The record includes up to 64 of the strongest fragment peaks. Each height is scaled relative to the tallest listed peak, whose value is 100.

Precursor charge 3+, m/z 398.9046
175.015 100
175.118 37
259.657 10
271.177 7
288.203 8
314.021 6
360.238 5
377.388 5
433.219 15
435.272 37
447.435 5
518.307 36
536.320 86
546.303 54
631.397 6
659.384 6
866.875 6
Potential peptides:
- FREIITFLR | high
Modifications: none
Formula: C57H91N15O13
Theoretical neutral mass: 1193.6921 Da
Precursor error: -0.1 ppm
Explained intensity: 70%
Cleavages seen: 6 of 8
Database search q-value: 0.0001
Neutral mass: 1193.692 Da
Stretches of unproven order: F1-E3
Peaks accounted for: 175.118 (y1), 259.657 (y4-H2O²⁺), 271.177 (y2-NH3), 288.203 (y2), 433.219 (b3), 435.272 (y3), 518.307 (y4-H2O), 536.320 (y4), 546.303 (b4), 631.397 (y5-H2O), 659.384 (b5)

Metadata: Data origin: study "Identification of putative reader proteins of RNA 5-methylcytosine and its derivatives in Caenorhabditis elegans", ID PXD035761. The sample analysed here came from Caenorhabditis elegans. Sample details: material: whole worm lysate, RNA bait pulldown; time: gravid adult; medium: NGM plates with E. coli HB101. The sample was digested using trypsin. The mass spectrometer was Q Exactive. Peaks come from MaxQuant's processed lists, in which most multiply charged fragments are given as 1+.